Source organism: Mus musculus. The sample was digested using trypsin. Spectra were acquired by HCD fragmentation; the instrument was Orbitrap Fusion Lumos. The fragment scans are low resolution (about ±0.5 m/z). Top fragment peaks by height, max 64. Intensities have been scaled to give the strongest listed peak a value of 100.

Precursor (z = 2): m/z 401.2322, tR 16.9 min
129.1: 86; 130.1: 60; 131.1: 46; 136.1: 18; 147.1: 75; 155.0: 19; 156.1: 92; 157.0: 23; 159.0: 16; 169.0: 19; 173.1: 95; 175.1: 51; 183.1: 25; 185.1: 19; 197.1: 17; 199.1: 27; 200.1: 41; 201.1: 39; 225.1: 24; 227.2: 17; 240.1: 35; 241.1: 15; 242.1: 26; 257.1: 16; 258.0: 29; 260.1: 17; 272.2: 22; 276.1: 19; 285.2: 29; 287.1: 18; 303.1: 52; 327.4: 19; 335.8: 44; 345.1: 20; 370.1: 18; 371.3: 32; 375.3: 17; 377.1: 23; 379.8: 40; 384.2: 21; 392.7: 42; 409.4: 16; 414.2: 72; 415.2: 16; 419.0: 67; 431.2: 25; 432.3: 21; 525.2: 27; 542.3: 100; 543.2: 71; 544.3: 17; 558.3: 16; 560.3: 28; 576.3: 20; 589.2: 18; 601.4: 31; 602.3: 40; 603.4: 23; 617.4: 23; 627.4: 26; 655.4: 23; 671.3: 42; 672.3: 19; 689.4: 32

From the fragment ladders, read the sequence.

With a charge of 2+, the precursor at m/z 401.2322 amounts to 800.450 Da as a neutral molecule.

From the C-terminus, the y series, with water plus one proton (19.018) as its origin:
y1 147.1: +128.1 = K/Q
y2 303.1: +156.0 = R
y3 431.2: +128.1 = K/Q
y5 601.4: +170.2 = a mass that would fit A + V, or G + L/I
What is left from the last y ion to MH+: 200.1 = a mass that would fit A + E, or C + P, or L/I + S, or T + V

b ions: N-terminus first, starting mass one proton (1.007):
b? 272.2: +271.2 = a mass that would fit D + R
b? 371.3: +99.1 = V
Spacing between the final b ion and MH+ minus water: 412.1 = unidentified residues

b 272.2 plus y 601.4 differs from the neutral mass plus two protons by 71.1 = A

Sequence with mass gaps: <gap 200.1>AV(K/Q)R(K/Q).

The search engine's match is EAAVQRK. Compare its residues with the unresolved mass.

200.1 Da is EA, whose residues add up to 200.080.
Whole peptide: calculated 800.450 Da, measured 800.450.

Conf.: 85%
Peak annotations: 129.1 [y1-H2O] | 147.1 [y1] | 173.1 [a2] | 183.1 [b2-H2O] | 272.2 [b3] | 285.2 [y2-H2O] | 303.1 [y2] | 371.3 [b4] | 431.2 [y3] | 601.4 [y5] | 655.4 [b6 or y6-NH3]